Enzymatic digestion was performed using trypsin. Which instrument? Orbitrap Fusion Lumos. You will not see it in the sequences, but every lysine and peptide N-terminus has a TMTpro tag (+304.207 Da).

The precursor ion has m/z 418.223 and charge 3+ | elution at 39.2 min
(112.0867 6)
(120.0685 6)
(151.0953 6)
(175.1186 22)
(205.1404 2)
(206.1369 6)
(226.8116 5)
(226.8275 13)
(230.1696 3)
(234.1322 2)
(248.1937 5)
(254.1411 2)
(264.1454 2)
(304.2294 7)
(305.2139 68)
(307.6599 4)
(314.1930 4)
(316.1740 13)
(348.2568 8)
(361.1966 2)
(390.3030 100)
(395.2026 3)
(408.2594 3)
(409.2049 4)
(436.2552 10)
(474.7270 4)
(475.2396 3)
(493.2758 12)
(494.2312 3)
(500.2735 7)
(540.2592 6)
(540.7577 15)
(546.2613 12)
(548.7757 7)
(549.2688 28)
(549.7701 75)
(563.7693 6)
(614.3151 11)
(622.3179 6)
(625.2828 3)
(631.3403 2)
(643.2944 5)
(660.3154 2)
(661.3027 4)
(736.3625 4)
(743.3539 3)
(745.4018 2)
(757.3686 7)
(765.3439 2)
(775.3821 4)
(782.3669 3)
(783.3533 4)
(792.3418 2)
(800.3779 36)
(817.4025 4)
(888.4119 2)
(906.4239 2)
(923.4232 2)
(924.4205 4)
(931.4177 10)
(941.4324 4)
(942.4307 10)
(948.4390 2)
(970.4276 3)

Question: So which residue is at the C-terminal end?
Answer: R, that is, arginine.

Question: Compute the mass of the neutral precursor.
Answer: M = (m/z − 1.00728) × 3 = 1251.647 Da.

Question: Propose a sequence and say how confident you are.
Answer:
- MGENWRR 0.98

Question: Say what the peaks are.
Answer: 112.0867 -> immonium R-NH3, 175.1186 -> y1, 305.2139 -> whole tag, 307.6599 -> y4-NH3++, 314.1930 -> y2-NH3, 316.1740 -> y4++, 408.2594 -> a1, 409.2049 -> y6++, 436.2552 -> b1, 493.2758 -> b2, 500.2735 -> y3-NH3, 614.3151 -> y4-NH3, 622.3179 -> b3, 631.3403 -> y4, 736.3625 -> b4, 743.3539 -> y5-NH3, 800.3779 -> y6-NH3, 817.4025 -> y6

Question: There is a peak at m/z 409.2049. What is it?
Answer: The peak at m/z 409.2049 is assigned to y6++, which represents the last 6 residues (GENWRR), charge 2+.